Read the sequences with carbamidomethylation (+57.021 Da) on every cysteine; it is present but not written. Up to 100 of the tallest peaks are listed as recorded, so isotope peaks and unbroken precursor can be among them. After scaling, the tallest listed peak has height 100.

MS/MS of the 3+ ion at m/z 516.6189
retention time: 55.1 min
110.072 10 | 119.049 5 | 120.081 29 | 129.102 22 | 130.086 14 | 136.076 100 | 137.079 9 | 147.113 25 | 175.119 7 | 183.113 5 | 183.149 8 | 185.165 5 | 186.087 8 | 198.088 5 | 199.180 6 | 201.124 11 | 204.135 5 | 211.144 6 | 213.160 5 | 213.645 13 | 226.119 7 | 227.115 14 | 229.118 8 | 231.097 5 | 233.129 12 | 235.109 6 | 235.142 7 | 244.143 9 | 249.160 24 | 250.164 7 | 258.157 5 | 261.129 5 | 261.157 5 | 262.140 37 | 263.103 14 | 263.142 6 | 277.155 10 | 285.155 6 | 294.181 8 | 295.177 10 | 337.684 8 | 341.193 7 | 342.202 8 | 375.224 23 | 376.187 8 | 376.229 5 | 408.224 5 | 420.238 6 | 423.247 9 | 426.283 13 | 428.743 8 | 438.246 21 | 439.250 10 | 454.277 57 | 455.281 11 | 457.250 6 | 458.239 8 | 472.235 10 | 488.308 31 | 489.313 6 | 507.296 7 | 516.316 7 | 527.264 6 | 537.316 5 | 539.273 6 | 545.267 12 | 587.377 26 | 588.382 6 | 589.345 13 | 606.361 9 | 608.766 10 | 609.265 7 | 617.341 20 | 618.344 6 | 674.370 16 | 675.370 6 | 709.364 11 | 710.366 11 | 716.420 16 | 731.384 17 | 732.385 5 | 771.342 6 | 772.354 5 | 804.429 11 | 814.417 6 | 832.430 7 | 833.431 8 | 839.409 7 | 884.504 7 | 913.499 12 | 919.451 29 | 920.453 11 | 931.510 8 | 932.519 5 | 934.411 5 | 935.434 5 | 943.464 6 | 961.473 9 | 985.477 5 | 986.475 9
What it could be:
#1 SRPLYGGTEVLIDK: high, 99%
Mass error: -0.4 ppm; Intensity explained: 60%; Bond coverage: 12 of 13; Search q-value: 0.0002
Peaks accounted for:
136.08: imm(Y)
454.28: b4
262.14: y2
488.31: y4
587.38: y5
147.11: y1
249.16: int. LY-CO
375.22: y3
129.10: y1-H2O
617.34: b5
731.38: b7
716.42: y6
130.09: y1-NH3
227.12: b2-NH3
426.28: a4
589.35: a5
913.50: y9-H2O
201.12: int. EV-CO
455.28: b4 M+1
472.24: b9-H2O 2+
277.16: int. LY
961.47: b9
244.14: b2
137.08: imm(Y) M+1
931.51: y9
342.20: int. EVL
229.12: int. EV
428.74: y8-H2O 2+
183.15: int. PL-CO
337.68: b6 2+
341.19: b3
832.43: b8
250.16: int. LY-CO M+1
211.14: int. PL
814.42: b8-H2O
618.34: b5 M+1
588.38: y5 M+1
263.14: y2 M+1
489.31: y4 M+1
539.27: y10-NH3 2+
943.46: b9-H2O
457.25: y9-H2O 2+
732.39: b7 M+1
213.16: int. VL
231.10: int. TE
932.52: y9 M+1
185.17: int. VL-CO
376.23: y3 M+1

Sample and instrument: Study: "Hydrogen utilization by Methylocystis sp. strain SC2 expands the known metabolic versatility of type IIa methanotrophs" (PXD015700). This sample is of Methylocystis hydrogenophila origin. Sample conditions: strain: SC2; material: cells. Digest: trypsin. MS used: Q Exactive.